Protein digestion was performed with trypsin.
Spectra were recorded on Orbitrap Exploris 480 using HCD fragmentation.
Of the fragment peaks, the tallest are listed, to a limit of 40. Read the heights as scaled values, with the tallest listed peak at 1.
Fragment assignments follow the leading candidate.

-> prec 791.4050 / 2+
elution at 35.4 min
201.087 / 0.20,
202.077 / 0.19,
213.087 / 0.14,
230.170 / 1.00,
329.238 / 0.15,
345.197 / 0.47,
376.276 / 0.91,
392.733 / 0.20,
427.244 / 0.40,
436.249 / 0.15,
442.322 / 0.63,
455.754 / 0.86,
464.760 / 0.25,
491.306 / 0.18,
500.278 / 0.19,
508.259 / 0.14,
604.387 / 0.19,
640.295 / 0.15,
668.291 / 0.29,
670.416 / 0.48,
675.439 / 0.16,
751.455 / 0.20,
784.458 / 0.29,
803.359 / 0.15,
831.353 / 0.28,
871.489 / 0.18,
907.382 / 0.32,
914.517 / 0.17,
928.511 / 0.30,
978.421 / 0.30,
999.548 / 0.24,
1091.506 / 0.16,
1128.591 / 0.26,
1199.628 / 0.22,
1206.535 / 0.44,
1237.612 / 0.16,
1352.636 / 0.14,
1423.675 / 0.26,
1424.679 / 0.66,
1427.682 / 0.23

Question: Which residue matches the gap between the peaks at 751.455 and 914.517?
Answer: The distance between the peaks is 163.062, which fits the residue mass of tyrosine (Y), 163.063.

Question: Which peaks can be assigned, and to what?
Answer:
  230.170 cleaved tag
  345.197 b(1)
  376.276 y(1)
  491.306 y(2)
  508.259 b(2)
  604.387 y(3)
  640.295 a(3)
  668.291 b(3)
  751.455 y(4)
  803.359 a(4)
  831.353 b(4)
  914.517 y(5)
  978.421 b(5)
  1091.506 b(6)
  1206.535 b(7)
  1237.612 y(7)

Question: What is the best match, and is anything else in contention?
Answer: (+229.16)-DYC(+57.02)YFLDK(+229.16) 99%

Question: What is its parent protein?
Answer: DUF3857 domain-containing protein (EG352_05795, A0AAD0YUU5, Chryseobacterium indologenes), residues 46 to 53 (not unique: other genes encoding it, 1).

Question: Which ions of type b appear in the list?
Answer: b1, b2, b3, b4, b5, b6 and b7.